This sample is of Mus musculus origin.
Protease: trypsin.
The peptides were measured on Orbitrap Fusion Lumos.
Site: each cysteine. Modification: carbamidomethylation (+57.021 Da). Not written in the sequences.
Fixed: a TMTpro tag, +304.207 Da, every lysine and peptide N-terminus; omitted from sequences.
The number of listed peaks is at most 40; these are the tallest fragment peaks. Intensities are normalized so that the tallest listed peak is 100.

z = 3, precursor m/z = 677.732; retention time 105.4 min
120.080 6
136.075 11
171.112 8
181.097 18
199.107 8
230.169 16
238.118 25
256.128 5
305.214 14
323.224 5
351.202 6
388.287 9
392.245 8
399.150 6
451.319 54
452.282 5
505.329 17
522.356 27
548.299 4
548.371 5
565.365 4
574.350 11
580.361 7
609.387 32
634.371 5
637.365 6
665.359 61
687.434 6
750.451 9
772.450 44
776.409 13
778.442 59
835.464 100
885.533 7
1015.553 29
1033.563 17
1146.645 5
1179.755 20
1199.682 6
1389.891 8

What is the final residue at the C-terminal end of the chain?
Lysine, K.

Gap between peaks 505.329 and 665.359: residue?
The gap is 160.030, which matches cysteine (C) with carbamidomethylation, residue mass 160.031.

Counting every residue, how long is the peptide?
A total of 13 residues.

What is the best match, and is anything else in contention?
SLCLGPTLIYSAK
Estimated confidence: 99%

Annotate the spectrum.
451.319 is y1; 522.356 is y2; 609.387 is y3; 772.450 is y4; 885.533 is y5; 392.245 is b1; 505.329 is b2; 665.359 is b3; 778.442 is b4; 835.464 is b5; 1033.563 is b7; 1146.645 is b8; 1015.553 is b7-H2O; 637.365 is a3; 750.451 is a4; 171.112 is int. LG; 181.097 is int. PT-H2O; 199.107 is int. PT; 238.118 is int. GPT-H2O; 256.128 is int. GPT; 136.075 is immonium Y; 305.214 is tag ion

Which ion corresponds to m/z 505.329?
The ion observed at m/z 505.329 is b2. It represents the first 2 residues (SL), charge 1+.